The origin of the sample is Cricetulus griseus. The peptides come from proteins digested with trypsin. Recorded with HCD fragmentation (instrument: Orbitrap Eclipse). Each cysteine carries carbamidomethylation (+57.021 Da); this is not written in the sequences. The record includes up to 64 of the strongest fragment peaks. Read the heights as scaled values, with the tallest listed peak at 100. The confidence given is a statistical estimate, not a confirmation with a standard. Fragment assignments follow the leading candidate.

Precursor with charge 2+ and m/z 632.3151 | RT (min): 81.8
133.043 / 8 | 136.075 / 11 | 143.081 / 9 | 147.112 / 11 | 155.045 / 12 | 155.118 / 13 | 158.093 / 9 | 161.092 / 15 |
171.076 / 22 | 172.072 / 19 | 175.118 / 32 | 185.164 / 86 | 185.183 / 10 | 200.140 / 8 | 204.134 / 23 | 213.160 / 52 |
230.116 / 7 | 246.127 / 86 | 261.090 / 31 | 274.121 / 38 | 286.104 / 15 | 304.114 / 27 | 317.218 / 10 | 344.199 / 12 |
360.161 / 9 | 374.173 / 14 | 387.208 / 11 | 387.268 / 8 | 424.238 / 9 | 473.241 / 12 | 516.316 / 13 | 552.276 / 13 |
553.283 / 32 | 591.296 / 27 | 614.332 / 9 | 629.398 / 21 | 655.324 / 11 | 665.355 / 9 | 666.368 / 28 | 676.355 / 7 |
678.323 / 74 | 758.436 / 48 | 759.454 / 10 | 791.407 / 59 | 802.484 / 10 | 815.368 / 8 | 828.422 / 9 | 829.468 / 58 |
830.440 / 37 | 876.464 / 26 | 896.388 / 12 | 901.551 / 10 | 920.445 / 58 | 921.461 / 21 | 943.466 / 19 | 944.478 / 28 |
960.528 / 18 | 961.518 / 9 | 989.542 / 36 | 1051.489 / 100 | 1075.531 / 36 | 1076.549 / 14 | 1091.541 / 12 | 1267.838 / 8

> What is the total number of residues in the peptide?
It contains 11 residues.

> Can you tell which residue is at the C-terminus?
That is arginine (R).

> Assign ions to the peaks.
y1-NH3 158.093 | a2 161.092 | b2-H2O 171.076 | y1 175.118 | b3-H2O 286.104 | b3 304.114 | y3 387.268 | y4 516.316 | y5 629.398 | y6 758.436 | y7 829.468 | y8 960.528 | y9 1075.531

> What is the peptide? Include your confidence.
STDMAELEVLR
Certainty: 0.99
Alternatives: nothing close

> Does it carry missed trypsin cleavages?
Zero.

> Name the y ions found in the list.
y1, y3, y4, y5, y6, y7, y8 and y9.

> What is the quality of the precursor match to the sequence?
Theoretical m/z = 632.3161, thus error = -1.6 ppm.